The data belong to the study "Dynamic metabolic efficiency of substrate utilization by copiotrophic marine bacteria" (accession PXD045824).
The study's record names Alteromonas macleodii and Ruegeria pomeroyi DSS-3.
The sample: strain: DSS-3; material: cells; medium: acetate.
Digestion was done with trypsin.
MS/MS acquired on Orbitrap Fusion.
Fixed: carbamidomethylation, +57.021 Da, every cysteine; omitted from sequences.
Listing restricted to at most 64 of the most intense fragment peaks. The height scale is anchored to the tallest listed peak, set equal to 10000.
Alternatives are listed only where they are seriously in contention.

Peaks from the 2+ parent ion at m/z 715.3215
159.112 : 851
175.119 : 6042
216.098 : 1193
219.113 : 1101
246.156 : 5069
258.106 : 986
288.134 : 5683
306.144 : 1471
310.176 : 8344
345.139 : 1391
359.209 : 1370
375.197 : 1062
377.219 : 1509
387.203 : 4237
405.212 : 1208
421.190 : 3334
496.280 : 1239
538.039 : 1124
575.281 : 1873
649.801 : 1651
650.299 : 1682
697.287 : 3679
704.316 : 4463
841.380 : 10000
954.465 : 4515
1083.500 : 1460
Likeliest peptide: MSQELHEAEEAR (prob. 0.99)
Mods: none
Monoisotopic mass: 1428.6303 Da
Error: -1.3 ppm
Bond coverage: 9 of 11
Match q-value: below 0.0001
Neutral mass: 1428.628 Da
Assignments: 841.380 is y_7 | 175.119 is y_1 | 246.156 is y_2 | 954.465 is y_8 | 704.316 is y_6 | 421.190 is y_7++ | 575.281 is y_5 | 650.299 is y_11++ M+1 | 649.801 is y_11++ | 1083.500 is y_9 | 345.139 is internal SQE | 216.098 is internal SQ | 375.197 is y_3 | 258.106 is internal QE